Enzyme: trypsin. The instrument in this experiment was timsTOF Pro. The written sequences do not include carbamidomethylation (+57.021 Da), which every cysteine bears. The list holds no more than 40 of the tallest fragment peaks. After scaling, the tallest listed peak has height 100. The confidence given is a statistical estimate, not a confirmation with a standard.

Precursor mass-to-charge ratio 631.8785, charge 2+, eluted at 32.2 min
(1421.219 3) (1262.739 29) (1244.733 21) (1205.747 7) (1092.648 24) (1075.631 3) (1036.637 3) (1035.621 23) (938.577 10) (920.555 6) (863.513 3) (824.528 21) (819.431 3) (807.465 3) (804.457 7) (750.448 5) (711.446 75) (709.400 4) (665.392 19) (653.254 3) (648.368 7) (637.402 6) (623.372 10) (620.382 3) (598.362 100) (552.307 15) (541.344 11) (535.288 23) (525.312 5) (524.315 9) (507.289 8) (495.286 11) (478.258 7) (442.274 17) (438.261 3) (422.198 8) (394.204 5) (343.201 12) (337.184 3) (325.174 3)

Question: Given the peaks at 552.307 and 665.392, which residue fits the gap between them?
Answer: The match is leucine or isoleucine (L/I): gap 113.085, residue mass 113.084.

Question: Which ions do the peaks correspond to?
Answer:
m/z 343.20: y3
m/z 442.27: y4
m/z 541.34: y5
m/z 598.36: y6
m/z 711.45: y7
m/z 824.53: y8
m/z 938.58: y9
m/z 1035.62: y10
m/z 1092.65: y11
m/z 1205.75: y12
m/z 552.31: b6
m/z 665.39: b7
m/z 920.56: b10
m/z 524.32: y5-NH3
m/z 1075.63: y11-NH3
m/z 422.20: b5-NH3
m/z 535.29: b6-NH3
m/z 648.37: b7-NH3
m/z 804.46: b9-NH3
m/z 637.40: a7
m/z 623.37: precursor-NH3^2
m/z 495.29: PNLIG internal

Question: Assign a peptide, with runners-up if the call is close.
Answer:
  GLGPNLIGVVPAR [99%]

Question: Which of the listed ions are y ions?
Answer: y3, y4, y5, y6, y7, y8, y9, y10, y11 and y12.

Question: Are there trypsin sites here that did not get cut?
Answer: None.